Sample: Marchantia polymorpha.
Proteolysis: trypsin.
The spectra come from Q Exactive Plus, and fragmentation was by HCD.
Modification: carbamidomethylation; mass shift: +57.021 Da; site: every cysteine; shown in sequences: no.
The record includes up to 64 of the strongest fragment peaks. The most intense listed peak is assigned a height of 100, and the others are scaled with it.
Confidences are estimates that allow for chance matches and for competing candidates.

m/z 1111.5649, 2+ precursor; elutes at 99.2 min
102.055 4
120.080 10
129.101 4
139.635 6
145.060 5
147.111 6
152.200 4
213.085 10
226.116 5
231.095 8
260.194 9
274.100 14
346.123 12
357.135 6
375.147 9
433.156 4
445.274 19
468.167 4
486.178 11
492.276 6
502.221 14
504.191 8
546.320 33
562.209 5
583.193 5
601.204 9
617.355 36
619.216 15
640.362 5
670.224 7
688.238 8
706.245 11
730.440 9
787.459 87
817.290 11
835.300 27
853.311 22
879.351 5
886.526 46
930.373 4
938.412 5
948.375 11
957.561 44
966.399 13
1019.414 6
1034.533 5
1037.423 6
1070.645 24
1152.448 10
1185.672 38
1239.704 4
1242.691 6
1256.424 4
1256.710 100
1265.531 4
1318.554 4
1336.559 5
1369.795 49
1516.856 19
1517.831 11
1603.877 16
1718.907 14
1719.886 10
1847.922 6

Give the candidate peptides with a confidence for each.
* SGETEDSFIADLAVGLATGQIK (prob. 99%)

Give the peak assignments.
147.11  y1
260.19  y2
445.27  y4
546.32  y5
617.36  y6
730.44  y7
787.46  y8
886.53  y9
957.56  y10
1070.65  y11
1185.67  y12
1256.71  y13
1369.80  y14
1516.86  y15
1603.88  y16
1718.91  y17
145.06  b2
274.10  b3
375.15  b4
504.19  b5
619.22  b6
706.25  b7
853.31  b8
966.40  b9
1037.42  b10
1152.45  b11
1265.53  b12
129.10  y1-18
357.14  b4-18
486.18  b5-18
601.20  b6-18
688.24  b7-18
835.30  b8-18
948.38  b9-18
1019.41  b10-18
1318.55  b13-18
213.09  internal-ET-18
231.10  internal-ET
346.12  internal-TED
102.06  E immonium
120.08  F immonium